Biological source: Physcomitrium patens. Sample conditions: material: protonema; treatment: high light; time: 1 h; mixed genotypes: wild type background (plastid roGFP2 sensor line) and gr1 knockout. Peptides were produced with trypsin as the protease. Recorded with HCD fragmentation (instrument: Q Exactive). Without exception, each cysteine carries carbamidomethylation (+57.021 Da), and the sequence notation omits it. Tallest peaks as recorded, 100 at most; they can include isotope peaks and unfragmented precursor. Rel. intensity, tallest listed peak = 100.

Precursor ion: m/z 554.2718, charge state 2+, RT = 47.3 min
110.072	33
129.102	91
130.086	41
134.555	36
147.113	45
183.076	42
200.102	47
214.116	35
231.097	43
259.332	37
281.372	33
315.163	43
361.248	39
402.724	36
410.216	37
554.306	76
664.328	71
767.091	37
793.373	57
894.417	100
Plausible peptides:
1. GGVTEEQM[Oxidation]LK, highly likely, 90%
Mods: oxidation on M8; Molecular formula: C45H78N12O18S; Calculated monoisotopic mass: 1106.5278 Da; Intensity explained: 54%; Protein: Glycosyl transferase family 3 N-terminal domain-containing protein (LOC112287846, A0A2K1JZQ3); Taxon: Physcomitrium patens; Measured neutral mass: 1106.529 Da
Peak labels:
129.102 y1-H2O
130.086 y1-NH3
147.113 y1
214.116 b3
231.097 internal TE
315.163 b4
664.328 y5
793.373 y6
894.417 y7